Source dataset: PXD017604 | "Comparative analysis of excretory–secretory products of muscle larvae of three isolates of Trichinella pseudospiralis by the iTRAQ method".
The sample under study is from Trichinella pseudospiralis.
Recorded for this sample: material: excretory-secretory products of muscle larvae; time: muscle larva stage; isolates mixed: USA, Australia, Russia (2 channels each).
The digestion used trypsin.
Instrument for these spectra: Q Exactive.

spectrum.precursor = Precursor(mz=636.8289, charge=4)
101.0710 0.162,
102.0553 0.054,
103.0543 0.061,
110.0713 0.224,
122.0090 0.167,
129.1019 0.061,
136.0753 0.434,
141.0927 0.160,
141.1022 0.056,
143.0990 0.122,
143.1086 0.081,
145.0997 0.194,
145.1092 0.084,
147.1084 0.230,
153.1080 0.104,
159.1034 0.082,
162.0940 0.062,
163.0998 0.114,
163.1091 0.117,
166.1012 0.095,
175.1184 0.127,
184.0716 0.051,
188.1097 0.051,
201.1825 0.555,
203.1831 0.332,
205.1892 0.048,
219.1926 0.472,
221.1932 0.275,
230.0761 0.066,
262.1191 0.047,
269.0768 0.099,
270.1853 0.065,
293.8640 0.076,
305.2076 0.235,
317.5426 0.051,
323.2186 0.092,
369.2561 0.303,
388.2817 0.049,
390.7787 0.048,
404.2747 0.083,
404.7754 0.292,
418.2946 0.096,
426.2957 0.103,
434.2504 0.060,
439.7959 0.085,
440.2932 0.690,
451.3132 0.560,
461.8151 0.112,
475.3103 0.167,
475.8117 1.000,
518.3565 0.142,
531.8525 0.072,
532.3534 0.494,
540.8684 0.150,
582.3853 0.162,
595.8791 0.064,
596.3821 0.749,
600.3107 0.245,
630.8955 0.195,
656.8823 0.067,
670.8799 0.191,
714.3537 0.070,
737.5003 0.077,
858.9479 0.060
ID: (itraq8)-K(itraq8)AAALQC(mmts)FNDNNC(mmts)K(itraq8) (confidence 0.99)
Mods: an iTRAQ 8-plex tag on the N-terminus, an iTRAQ 8-plex tag on K1, methylthio (MMTS) blocking on C7, methylthio (MMTS) blocking on C13 and an iTRAQ 8-plex tag on K14 | Molecular formula: C86[13C]21H178N29[15N]3O30S4 | Monoisotopic mass: 2543.2885 Da | Error: -0.8 ppm | Stretches of unproven order: F8-D10
Fragment ions:
475.8117  b4 2+
596.3821  b6 2+
440.2932  b3 2+
451.3132  y1
532.3534  b5 2+
369.2561  b1 2+
404.7754  b2 2+
600.3107  y2
305.2076  intact tag
670.8799  b7 2+
101.0710  Q immonium
737.5003  b1
714.3537  y3
230.0761  int ND
858.9479  b10 2+